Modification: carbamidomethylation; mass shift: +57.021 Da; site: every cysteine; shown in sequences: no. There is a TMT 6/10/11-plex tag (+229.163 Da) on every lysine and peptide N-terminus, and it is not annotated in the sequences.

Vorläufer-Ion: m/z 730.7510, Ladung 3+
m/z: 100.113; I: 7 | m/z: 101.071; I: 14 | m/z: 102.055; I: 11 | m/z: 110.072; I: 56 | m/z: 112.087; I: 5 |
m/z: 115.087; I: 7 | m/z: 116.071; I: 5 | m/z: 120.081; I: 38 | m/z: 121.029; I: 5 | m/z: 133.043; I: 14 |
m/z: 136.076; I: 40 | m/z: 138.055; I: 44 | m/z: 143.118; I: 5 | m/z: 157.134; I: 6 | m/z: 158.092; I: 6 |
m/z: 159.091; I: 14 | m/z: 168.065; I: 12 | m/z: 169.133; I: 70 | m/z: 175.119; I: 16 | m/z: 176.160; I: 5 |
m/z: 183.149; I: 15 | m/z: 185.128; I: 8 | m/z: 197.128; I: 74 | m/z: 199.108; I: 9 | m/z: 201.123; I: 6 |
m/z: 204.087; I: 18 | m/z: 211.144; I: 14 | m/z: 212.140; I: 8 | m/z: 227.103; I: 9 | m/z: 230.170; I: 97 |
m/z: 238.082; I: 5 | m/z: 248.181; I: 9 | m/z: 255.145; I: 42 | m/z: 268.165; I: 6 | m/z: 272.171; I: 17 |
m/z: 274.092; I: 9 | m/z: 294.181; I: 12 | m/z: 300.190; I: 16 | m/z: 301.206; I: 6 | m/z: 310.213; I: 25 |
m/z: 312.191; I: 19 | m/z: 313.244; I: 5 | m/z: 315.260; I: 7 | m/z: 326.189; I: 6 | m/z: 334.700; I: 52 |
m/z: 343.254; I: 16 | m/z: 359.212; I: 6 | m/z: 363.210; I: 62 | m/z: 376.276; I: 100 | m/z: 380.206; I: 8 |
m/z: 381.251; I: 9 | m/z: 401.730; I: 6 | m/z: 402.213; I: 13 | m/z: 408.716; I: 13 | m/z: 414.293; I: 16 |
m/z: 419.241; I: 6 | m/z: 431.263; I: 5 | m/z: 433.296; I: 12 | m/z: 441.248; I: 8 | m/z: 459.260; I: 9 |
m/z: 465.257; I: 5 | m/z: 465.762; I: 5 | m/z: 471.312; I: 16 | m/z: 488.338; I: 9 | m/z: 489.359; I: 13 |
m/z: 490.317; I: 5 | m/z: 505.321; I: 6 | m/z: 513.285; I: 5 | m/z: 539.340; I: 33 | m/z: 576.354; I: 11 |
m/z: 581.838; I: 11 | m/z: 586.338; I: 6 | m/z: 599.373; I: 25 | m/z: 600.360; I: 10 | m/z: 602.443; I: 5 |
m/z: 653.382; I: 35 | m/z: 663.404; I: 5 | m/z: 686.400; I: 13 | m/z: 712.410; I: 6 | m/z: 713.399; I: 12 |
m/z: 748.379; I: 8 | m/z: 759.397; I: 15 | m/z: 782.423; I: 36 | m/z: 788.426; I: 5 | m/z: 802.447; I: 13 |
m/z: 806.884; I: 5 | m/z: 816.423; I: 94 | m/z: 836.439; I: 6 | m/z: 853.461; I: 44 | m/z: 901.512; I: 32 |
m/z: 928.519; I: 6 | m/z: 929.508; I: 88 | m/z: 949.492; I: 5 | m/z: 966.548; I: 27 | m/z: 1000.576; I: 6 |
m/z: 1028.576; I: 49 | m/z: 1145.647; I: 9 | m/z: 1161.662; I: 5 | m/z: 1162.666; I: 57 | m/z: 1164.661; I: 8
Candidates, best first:
1. IAGQCGLVPVLAENYK: confident
Calculated monoisotopic mass: 2189.2284 Da; Intensity explained: 49%
Ions assigned: 376.276 y_1+; 539.340 y_2+; 653.382 y_3+; 782.423 y_4+; 853.461 y_5+; 966.548 y_6+; 1162.666 y_8+; 581.838 y_8++; 343.254 b_1+; 414.293 b_2+; 471.312 b_3+; 599.373 b_4+; 759.397 b_5+; 816.423 b_6+; 929.508 b_7+; 1028.576 b_8+; 836.439 y_5-NH3+; 1145.647 y_8-NH3+; 315.260 a_1+; 788.426 a_6+; 901.512 a_7+; 1000.576 a_8+; 310.213 int LVP; 381.251 int PVLA; 101.071 imm(Q); 102.055 imm(E); 133.043 imm(C(cam)); 136.076 imm(Y); 230.170 whole tag

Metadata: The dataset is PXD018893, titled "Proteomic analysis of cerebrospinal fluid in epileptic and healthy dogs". Taxon: Canis lupus familiaris. Cerebrospinal fluid proteomes of healthy dogs, dogs with idiopathic epilepsy with or without antiepileptic medication, and dogs with seizures due to structural brain abnormalities were compared. Individual samples were TMT-labelled and multiplexed with a pooled internal standard. Sample details: material: cerebrospinal fluid. Protein digestion was performed with trypsin. The data come from Q Exactive Plus.